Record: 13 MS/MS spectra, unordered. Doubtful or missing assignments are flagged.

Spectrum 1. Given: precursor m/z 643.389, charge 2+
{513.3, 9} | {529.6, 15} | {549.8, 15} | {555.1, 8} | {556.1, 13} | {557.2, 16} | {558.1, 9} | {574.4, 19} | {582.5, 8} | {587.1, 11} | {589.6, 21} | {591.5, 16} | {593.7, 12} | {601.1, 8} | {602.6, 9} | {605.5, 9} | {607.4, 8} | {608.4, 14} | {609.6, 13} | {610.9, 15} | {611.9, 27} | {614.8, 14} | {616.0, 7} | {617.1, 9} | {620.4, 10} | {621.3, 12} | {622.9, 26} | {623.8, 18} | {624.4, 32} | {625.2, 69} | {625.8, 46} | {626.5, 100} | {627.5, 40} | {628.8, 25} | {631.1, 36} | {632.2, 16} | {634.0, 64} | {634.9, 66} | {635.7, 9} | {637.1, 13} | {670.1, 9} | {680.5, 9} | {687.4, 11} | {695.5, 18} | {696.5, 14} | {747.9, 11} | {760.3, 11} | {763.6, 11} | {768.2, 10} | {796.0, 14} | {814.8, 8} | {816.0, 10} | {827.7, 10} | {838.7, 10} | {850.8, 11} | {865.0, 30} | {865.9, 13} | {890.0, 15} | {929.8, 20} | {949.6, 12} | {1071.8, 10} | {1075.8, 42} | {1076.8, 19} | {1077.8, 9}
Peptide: unassigned

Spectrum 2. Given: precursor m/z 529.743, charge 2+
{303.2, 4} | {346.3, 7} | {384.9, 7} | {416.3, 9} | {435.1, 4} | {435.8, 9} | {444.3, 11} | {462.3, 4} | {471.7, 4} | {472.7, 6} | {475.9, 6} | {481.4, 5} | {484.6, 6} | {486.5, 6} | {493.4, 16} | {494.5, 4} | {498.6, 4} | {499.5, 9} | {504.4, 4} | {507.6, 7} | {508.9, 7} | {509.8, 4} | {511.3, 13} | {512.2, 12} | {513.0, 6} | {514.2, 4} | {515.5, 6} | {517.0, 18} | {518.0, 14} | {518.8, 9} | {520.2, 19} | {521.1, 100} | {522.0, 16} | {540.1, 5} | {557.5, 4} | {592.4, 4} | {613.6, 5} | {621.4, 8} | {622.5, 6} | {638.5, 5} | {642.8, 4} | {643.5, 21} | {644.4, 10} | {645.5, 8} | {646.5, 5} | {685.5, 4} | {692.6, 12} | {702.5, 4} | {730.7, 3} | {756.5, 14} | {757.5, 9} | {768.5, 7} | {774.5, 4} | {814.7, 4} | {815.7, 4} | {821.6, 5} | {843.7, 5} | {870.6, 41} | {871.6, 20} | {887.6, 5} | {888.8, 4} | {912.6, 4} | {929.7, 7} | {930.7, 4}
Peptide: EDGSSPTTHK
Reliability: 65%
Assigned peaks: y4 486.5, parent-H2O^2 521.1

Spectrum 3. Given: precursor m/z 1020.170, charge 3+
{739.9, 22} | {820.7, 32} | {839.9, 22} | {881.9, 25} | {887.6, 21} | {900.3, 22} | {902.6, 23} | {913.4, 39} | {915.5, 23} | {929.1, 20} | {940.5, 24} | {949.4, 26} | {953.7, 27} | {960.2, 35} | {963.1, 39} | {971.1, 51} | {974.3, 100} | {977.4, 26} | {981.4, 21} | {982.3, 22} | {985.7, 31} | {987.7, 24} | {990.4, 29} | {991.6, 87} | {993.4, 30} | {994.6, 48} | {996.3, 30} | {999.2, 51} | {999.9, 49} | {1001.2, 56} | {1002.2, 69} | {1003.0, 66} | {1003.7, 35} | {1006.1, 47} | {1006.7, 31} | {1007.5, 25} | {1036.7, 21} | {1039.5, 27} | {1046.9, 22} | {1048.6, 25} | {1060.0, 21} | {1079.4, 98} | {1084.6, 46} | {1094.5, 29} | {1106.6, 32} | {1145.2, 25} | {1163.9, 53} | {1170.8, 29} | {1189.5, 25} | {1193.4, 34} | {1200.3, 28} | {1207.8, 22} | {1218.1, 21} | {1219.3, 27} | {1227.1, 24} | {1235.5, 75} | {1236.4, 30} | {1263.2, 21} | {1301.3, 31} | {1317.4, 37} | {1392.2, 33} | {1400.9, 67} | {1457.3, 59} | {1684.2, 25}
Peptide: no peptide assigned

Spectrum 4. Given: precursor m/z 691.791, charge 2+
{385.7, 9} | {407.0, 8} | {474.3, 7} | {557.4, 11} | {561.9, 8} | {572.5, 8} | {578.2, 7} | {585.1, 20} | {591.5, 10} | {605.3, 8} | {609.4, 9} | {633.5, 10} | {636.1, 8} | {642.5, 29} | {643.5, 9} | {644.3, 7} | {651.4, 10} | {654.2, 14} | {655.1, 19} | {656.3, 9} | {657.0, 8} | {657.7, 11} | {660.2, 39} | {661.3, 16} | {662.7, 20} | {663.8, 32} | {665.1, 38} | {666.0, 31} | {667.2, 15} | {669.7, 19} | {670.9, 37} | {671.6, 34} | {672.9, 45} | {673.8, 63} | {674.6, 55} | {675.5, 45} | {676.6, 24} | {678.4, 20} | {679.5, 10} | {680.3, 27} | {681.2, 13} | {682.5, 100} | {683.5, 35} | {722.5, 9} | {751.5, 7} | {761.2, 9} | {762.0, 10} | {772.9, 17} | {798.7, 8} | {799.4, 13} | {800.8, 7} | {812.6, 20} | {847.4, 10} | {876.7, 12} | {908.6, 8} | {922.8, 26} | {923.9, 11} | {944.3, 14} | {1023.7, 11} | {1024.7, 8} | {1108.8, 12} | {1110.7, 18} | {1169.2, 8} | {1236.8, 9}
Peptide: SNASM(+15.99)DDVEEAAK
Reliability: 50%
Assigned peaks: y11^2 591.5, parent-H2O^2 682.5, y7 761.2, y9 1023.7, y9+i 1024.7, y10 1110.7

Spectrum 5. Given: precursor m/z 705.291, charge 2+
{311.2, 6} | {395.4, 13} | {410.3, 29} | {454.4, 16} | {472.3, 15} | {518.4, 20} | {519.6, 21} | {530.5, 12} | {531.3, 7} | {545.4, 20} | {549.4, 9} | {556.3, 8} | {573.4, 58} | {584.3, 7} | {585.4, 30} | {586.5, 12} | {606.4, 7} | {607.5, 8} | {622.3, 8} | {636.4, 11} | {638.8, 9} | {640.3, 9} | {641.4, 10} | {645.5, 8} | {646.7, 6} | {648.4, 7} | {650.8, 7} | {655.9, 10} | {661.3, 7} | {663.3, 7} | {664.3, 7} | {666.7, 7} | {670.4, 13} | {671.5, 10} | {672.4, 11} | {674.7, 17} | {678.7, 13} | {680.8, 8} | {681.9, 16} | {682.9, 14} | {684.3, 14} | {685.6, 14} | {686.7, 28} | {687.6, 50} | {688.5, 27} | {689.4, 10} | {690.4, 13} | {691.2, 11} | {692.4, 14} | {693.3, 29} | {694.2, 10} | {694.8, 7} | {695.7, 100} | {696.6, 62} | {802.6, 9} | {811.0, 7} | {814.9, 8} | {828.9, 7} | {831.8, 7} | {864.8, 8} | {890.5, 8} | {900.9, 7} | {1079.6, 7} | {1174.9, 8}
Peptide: unknown

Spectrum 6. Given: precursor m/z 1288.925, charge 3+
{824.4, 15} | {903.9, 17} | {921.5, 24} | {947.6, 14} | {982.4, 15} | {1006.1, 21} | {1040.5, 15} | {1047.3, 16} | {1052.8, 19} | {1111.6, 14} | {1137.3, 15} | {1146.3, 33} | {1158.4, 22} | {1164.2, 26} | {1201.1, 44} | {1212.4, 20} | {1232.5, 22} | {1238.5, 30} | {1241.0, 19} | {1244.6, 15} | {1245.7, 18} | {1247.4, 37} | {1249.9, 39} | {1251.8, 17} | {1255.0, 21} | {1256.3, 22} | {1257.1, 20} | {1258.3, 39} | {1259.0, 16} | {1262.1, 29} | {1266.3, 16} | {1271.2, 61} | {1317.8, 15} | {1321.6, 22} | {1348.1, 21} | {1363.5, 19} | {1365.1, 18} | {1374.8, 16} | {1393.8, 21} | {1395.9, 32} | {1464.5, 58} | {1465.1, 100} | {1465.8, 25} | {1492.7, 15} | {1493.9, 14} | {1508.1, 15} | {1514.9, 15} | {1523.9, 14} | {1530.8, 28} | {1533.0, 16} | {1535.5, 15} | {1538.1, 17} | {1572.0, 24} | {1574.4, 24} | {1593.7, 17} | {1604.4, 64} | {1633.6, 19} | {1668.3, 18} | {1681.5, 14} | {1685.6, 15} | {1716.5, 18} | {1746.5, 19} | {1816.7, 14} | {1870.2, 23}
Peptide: unassigned

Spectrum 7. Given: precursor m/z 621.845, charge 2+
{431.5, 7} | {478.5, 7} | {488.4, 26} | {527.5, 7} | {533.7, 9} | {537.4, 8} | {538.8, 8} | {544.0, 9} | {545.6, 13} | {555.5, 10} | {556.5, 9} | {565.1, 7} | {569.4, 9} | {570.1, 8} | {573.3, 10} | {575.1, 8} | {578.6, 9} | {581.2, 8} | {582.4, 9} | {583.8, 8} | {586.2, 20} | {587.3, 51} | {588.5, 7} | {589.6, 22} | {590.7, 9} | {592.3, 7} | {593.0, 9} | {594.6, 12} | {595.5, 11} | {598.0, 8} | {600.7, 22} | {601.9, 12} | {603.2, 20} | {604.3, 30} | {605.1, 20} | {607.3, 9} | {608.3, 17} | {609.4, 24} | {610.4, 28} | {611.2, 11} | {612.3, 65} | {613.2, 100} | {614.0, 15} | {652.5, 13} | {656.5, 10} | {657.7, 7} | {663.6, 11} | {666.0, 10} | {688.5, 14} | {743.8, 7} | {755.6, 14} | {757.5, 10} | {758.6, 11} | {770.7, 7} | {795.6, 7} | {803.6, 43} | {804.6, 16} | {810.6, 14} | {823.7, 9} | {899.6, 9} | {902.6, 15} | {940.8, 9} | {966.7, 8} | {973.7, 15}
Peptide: not identified

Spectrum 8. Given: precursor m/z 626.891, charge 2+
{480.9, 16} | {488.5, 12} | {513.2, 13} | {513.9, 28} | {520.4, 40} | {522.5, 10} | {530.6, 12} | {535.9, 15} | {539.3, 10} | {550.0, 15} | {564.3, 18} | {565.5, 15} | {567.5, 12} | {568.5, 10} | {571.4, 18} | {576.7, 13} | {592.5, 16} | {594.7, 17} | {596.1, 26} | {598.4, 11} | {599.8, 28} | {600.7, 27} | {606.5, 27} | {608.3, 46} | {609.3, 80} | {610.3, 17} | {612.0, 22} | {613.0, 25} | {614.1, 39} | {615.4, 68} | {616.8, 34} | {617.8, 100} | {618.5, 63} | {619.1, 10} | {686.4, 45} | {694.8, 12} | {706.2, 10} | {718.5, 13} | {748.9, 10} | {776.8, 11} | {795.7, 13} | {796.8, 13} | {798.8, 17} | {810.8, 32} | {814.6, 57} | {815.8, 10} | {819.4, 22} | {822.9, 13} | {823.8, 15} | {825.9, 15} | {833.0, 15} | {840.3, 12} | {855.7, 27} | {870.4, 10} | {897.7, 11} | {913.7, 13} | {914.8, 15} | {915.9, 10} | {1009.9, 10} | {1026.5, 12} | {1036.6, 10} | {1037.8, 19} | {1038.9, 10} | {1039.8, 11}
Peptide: LLLVQGVVQQR
Reliability: 65%
Assigned peaks: b6-H2O 606.5, parent-H2O^2 617.8, y6 686.4, y7 814.6, y7+i 815.8, y9 1026.5

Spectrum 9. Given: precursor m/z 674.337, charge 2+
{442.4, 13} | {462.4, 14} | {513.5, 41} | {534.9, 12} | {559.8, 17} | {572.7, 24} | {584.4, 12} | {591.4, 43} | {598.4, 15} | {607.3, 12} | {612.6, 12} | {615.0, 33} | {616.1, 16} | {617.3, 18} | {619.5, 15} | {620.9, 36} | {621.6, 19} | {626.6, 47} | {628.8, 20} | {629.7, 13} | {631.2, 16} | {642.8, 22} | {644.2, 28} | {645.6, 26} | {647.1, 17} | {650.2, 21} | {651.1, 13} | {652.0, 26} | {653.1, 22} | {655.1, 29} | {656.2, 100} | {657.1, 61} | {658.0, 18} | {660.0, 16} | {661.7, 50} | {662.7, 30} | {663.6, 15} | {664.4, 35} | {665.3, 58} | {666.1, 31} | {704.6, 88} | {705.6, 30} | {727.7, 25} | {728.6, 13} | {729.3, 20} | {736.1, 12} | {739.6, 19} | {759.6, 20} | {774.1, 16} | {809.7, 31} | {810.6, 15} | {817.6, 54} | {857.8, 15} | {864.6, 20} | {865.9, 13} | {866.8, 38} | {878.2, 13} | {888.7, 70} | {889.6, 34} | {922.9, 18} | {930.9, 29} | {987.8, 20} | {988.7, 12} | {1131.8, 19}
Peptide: ESGSVAILEEGEK
Reliability: 85%
Matched intensity: 28%
Organism: Selaginella moellendorffii
Order not fixed by the main ion series: E1-S2, G3-S4, E10-K13
Assigned peaks: b5-H2O 442.4, y4 462.4, y5 591.4, parent-H2O^2 665.3, y6 704.6, y6+i 705.6, b8-H2O 739.6, y7 817.6, y8 888.7, y8+i 889.6, y9 987.8, y9+i 988.7, y11 1131.8

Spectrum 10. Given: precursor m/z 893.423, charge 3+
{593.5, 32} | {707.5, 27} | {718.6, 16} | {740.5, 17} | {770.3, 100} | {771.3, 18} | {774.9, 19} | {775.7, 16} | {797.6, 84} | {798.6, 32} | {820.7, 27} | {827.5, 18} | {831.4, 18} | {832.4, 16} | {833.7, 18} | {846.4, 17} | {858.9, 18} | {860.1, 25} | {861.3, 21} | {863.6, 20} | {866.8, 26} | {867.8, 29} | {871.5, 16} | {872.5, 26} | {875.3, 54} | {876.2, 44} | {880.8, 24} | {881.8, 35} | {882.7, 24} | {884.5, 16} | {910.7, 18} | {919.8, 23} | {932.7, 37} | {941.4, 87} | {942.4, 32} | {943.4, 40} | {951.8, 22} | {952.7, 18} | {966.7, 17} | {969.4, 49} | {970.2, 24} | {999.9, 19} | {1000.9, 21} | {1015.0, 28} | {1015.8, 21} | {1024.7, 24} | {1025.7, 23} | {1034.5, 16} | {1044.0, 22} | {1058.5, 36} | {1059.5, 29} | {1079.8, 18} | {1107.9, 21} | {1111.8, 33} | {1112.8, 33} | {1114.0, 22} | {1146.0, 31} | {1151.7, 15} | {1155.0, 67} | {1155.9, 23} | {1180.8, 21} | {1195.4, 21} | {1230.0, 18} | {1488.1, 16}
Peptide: unknown

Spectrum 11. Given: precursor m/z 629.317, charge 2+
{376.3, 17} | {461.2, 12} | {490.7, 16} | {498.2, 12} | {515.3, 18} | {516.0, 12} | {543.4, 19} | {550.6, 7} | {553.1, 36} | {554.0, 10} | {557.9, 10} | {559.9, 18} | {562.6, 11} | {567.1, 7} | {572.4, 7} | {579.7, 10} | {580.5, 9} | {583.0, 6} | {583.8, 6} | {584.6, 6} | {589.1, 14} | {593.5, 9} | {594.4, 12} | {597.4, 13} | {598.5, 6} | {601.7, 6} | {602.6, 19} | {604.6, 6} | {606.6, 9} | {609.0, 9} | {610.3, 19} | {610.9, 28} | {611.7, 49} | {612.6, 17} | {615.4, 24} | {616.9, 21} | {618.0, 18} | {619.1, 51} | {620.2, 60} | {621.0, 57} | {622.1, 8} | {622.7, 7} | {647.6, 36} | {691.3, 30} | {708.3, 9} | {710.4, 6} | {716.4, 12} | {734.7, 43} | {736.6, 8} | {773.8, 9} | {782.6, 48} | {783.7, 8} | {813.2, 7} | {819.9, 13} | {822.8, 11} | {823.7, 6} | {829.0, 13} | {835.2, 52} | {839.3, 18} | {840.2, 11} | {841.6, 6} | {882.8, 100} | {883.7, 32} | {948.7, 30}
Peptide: unidentified

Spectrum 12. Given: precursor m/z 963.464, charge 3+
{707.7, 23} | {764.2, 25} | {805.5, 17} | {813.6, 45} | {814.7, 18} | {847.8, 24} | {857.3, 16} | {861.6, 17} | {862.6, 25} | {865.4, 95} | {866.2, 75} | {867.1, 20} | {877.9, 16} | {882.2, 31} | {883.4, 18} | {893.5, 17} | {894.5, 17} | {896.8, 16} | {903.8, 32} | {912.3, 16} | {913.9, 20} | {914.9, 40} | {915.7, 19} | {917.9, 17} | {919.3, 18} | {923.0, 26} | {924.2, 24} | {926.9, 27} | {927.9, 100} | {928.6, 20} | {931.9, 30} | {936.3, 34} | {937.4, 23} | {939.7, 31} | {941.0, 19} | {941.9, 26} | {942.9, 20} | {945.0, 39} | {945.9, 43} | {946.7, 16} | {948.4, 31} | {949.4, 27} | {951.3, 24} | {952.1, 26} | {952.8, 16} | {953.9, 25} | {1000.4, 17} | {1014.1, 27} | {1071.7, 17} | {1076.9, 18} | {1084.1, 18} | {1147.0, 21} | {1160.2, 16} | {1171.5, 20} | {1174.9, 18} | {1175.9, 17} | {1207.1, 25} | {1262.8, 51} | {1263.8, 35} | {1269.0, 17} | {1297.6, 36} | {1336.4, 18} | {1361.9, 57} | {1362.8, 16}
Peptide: unidentified

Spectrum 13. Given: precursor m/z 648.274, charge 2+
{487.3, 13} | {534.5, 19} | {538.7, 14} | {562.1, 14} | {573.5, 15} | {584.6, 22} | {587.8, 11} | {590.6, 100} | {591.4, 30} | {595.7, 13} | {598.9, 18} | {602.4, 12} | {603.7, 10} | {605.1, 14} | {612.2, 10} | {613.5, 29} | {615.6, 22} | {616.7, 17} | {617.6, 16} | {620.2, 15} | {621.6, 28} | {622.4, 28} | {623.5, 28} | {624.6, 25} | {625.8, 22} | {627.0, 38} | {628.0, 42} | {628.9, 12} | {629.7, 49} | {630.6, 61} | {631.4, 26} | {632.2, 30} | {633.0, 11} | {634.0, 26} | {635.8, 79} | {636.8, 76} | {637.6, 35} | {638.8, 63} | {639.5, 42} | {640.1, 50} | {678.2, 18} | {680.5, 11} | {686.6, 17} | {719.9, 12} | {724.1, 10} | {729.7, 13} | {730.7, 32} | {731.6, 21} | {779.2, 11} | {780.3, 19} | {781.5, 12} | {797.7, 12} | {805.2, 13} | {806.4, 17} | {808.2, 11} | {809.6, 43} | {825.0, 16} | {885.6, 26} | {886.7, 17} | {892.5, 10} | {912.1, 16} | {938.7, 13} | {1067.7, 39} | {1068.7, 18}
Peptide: VEEEGEDDFAR
Reliability: 50%
Assigned peaks: b4 487.3, parent-H2O^2 639.5, y7 809.6, b8-H2O 885.6, b8-H2O+i 886.7, y8 938.7, y9 1067.7, y9+i 1068.7

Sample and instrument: Organism(s): Selaginella moellendorffii. Co-fractionation mass spectrometry of a native protein extract from the spike moss Selaginella moellendorffii to discover conserved protein complexes. One extract from green tissue was separated by size exclusion chromatography and by a triple-column ion exchange series, and each fraction was analysed by LC-MS/MS. The sample was digested using trypsin. Source instrument: Orbitrap Fusion Lumos. MS2 resolution: low (0.5 m/z tolerance).